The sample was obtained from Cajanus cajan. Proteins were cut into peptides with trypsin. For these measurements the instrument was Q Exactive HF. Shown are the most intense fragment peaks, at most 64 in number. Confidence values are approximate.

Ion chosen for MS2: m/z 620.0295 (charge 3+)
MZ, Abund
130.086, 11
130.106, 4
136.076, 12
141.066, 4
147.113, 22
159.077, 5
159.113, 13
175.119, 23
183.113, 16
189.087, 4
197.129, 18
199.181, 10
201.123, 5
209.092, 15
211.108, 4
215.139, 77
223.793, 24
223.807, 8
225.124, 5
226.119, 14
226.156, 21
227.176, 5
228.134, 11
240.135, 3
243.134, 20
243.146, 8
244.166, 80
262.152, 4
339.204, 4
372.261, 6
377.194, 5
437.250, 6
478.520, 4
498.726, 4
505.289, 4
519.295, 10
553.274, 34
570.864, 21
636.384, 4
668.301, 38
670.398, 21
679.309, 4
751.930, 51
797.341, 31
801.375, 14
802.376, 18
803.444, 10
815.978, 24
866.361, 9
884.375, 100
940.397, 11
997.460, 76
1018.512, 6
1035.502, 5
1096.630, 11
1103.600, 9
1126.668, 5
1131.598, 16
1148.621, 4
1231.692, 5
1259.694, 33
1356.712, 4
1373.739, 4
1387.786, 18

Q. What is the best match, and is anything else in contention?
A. LNKYGRPLLGC[Carbamidomethyl]TIKPK
Estimated probability: 99%

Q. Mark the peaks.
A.
y2 244.17
y13 2+ 751.93
y14 2+ 815.98
y1 147.11
y2-H2O 226.16
y12 2+ 670.40
imm Y 136.08
y1-NH3 130.09
b2 228.13
b4 519.30
y7 803.44
y3 372.26
int(YGR) 377.19
y10 1126.67
b12-NH3 1356.71
b2-NH3 211.11
b3-NH3 339.20
b12 1373.74
int(KYGR) 505.29
Likely also present: EILSEDYQSR (2+), giving y1 175.12, b2 243.13, y2 262.15, y4 553.27, y5 668.30, y6 797.34, y7 884.38, y8 997.46